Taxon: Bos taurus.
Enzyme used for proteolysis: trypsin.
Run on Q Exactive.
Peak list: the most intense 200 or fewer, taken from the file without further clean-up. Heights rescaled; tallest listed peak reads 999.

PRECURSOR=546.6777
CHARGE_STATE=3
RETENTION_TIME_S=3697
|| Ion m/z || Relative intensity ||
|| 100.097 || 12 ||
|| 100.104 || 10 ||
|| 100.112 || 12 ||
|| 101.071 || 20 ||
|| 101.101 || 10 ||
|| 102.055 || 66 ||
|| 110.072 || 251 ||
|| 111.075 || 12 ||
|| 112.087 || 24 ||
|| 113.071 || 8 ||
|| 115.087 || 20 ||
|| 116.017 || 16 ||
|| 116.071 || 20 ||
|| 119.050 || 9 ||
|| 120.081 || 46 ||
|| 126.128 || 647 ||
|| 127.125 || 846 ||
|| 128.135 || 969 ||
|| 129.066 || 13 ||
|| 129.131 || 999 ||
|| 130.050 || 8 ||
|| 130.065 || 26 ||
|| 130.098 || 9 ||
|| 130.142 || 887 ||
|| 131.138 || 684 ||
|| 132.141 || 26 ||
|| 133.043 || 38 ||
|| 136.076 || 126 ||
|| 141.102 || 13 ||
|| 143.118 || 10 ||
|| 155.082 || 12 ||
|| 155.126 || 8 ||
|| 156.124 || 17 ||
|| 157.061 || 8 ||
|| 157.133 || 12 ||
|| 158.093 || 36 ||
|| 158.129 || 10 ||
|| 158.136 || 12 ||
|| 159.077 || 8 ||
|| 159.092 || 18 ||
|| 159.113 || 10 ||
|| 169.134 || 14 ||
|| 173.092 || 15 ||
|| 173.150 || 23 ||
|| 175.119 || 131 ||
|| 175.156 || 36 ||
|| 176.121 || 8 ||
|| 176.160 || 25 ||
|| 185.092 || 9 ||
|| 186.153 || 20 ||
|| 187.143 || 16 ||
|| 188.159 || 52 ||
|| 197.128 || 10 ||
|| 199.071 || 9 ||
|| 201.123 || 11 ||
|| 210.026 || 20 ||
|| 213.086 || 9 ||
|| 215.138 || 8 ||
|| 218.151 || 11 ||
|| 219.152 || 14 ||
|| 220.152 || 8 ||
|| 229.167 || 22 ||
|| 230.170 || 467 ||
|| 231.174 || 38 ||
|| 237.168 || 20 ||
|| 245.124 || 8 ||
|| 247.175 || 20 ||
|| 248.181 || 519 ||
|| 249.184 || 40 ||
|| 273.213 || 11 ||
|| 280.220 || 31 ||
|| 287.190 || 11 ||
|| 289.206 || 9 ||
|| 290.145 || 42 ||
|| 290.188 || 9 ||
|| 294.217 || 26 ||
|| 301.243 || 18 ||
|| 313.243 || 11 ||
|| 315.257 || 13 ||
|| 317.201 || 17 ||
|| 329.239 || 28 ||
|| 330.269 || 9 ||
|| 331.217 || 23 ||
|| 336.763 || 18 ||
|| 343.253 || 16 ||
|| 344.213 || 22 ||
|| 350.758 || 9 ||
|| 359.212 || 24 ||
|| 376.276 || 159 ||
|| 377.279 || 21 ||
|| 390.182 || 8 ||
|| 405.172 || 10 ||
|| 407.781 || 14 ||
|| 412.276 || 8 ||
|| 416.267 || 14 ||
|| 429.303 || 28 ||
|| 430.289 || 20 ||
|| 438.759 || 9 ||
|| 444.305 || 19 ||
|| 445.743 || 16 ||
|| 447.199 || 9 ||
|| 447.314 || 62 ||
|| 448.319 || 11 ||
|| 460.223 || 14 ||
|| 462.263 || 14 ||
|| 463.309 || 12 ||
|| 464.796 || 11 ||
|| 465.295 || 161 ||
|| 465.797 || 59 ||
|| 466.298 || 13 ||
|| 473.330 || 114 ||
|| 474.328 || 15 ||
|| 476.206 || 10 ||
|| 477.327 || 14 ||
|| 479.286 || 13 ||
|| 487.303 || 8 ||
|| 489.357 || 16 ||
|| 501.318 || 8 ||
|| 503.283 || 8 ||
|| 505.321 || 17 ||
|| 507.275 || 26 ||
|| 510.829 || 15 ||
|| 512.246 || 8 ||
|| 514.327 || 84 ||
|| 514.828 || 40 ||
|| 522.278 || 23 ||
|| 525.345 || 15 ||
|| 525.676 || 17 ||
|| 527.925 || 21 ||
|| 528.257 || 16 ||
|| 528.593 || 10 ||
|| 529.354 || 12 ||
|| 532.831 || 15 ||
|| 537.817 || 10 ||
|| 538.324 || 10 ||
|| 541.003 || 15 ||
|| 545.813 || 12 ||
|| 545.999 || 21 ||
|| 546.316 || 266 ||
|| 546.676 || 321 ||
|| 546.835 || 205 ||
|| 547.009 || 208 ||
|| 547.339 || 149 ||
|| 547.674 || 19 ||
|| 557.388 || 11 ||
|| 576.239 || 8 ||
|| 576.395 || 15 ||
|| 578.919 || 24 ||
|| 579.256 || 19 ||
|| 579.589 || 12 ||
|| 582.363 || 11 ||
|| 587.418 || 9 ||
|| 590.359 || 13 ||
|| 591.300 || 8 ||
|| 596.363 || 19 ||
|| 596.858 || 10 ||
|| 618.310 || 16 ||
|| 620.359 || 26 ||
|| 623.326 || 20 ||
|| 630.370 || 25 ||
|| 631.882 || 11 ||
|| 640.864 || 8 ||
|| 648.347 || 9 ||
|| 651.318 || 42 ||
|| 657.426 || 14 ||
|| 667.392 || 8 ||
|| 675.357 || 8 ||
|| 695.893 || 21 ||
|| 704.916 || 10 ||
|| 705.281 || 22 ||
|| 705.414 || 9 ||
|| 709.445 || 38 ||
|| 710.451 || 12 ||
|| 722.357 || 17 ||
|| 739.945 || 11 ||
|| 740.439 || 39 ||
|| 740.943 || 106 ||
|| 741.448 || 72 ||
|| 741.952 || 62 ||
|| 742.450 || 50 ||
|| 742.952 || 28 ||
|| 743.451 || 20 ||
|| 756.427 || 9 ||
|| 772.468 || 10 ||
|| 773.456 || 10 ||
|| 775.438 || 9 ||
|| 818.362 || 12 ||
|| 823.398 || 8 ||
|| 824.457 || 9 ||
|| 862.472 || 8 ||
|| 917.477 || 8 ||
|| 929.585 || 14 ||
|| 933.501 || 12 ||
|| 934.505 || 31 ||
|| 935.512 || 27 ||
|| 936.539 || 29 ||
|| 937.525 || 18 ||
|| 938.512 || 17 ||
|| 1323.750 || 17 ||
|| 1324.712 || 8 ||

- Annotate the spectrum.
  y1 = 376.28, y2 = 447.31, y4 = 709.45, y6 = 938.51, b1^2 = 294.22, b2^2 = 350.76, b3^2 = 407.78, b4 = 929.59, b4^2 = 465.30, b6^2 = 596.36, b7^2 = 631.88, y2-H2O = 429.30, y2-NH3 = 430.29, y3-NH3 = 529.35, b5-H2O^2 = 537.82, precursor-NH3^3 = 541.00, precursor^3 = 546.68, immonium Y = 136.08, whole tag = 230.17, tag reporter = 126.13, tag reporter = 127.13, tag reporter = 128.14, tag reporter = 129.13, tag reporter = 130.14, tag reporter = 131.14, tag reporter+i = 132.14, whole tag+i = 231.17, y1+i = 377.28, y2+i = 448.32, b4^2+i = 465.80, b4^2+2i = 466.30, b5-H2O^2+i = 538.32, precursor^3+i = 547.01, precursor^3+2i = 547.34, precursor^3+3i = 547.67, y4+i = 710.45

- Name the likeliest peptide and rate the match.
  [TMT6plex]-K[TMT6plex]INDYVAK[TMT6plex]
Chance of being right: 99%
Next best: nothing close

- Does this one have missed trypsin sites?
  1 found, after K1.

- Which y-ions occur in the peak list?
  y1, y2, y4 and y6.

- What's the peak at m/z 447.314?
  Identity of m/z 447.314: y2 - the last 2 residues (AK), charge 1+.